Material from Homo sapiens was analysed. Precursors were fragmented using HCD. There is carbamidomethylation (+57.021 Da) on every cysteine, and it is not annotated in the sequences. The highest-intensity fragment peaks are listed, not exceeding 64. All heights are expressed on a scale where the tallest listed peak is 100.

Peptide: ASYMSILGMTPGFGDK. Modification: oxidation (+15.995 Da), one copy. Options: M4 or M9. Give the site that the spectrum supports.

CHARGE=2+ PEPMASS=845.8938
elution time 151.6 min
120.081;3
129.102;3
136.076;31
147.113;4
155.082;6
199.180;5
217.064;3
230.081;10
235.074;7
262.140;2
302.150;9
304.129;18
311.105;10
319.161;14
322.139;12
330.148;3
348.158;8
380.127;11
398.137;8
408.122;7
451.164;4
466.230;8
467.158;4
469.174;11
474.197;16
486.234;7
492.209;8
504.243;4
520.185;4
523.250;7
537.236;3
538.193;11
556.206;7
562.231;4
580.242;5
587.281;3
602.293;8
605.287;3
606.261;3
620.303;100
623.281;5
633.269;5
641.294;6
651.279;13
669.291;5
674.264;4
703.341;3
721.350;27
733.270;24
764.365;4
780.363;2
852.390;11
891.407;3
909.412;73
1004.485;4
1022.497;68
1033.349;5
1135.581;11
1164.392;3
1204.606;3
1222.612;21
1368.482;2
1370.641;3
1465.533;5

Site = M4; peptide = ASYM(+15.99)SILGMTPGFGDK. The ion evidence from y9 at 909.412, y10 at 1022.497 and y12 at 1222.612 matches a modified M4 and not a modification on M9.

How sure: near certain, 99%
Matched peaks: y1 = 147.11, y2 = 262.14, y3 = 319.16, y4 = 466.23, y5 = 523.25, y6 = 620.30, y7 = 721.35, y8 = 852.39, y9 = 909.41, y10 = 1022.50, y11 = 1135.58, y12 = 1222.61, b3 = 322.14, b4 = 469.17, b5 = 556.21, b6 = 669.29, y1-H2O = 129.10, y6-H2O = 602.29, y7-H2O = 703.34, y9-H2O = 891.41, y10-H2O = 1004.49, y12-H2O = 1204.61, b3-H2O = 304.13, b4-H2O = 451.16, b5-CH4SO = 492.21, b5-H2O = 538.19, b6-H2O = 651.28, b7-H2O = 764.37, a6 = 641.29, internal PG = 155.08, internal M(+15.99)S-H2O = 217.06, internal M(+15.99)S = 235.07, internal LGM = 302.15, internal YM(+15.99) = 311.11, internal MTP = 330.15, internal M(+15.99)SI = 348.16, internal SYM(+15.99)-H2O = 380.13, internal SYM(+15.99) = 398.14, internal PGFGD = 474.20, immonium F = 120.08, immonium Y = 136.08